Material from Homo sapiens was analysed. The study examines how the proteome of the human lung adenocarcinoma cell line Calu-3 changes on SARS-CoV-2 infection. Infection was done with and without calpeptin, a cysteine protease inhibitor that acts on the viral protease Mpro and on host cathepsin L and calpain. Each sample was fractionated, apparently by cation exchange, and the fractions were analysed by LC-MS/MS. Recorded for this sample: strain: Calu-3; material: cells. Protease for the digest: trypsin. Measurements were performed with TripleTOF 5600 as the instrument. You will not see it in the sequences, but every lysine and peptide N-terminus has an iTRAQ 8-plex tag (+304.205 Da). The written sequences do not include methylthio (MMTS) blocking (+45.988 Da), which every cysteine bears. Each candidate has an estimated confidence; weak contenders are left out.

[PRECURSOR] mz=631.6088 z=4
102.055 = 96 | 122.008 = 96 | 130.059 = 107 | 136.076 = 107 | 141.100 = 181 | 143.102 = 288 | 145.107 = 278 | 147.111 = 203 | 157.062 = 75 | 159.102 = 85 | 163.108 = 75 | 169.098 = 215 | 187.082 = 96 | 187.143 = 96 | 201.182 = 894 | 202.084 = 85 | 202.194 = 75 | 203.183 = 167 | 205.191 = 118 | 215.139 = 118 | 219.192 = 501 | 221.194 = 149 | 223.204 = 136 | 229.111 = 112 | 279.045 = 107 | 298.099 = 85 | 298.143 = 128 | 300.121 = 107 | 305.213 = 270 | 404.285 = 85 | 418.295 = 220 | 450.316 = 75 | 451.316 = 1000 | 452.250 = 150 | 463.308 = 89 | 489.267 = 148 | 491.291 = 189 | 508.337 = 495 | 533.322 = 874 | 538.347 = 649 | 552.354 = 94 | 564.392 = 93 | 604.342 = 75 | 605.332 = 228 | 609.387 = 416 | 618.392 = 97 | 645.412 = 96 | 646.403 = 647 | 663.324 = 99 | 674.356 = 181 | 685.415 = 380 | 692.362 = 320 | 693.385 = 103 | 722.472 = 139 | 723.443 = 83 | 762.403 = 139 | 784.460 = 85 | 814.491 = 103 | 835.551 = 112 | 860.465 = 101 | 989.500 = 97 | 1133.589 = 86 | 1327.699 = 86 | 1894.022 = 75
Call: IDLPAENSNSETIIITGK, near certain
Elemental formula: C96[13C]14H187N27[15N]2O37 | Theoretical neutral mass: 2522.4053 Da | Share of listed intensity explained: 34% | From protein: Vigilin (HDLBP, Q00341) | Organism: Homo sapiens | Precursor neutral mass: 2522.406 Da
Assigned peaks: immonium E 102.055 | intact tag 305.213 | b1+ 418.295 | y1+ 451.316 | y2+ 508.337 | b2+ 533.322 | y3+ 609.387 | b3+ 646.403 | y4+ 722.472 | b5+ 814.491 | y5+ 835.551